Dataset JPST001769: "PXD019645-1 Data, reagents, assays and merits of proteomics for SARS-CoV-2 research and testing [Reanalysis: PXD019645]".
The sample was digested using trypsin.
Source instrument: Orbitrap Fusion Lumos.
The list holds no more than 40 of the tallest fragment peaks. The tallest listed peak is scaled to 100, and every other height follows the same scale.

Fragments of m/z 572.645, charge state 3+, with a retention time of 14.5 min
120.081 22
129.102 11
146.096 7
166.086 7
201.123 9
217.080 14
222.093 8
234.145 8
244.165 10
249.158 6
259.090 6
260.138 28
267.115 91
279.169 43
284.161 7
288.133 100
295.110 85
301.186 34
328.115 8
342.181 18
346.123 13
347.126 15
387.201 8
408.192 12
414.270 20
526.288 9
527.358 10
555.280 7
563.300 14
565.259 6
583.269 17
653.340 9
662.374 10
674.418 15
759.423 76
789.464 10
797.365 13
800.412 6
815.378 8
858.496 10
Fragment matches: 244.165 -> y2 +PK; 301.186 -> y3 +G; 414.270 -> y4 +I; 527.358 -> y5 +L; 674.418 -> y6 +F; 815.378 -> b7; 408.192 -> b7++; 129.102 -> y1-H2O; 284.161 -> y3-NH3; 583.269 -> b5-H2O; 797.365 -> b7-H2O; 217.080 -> a2; 120.081 -> imm. F
Sequence: EDDKIVDLNFLIGPK (90%)
Mods: none
Elemental formula: C78H126N18O25
Matched intensity: 24%
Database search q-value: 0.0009
Precursor neutral mass: 1714.913 Da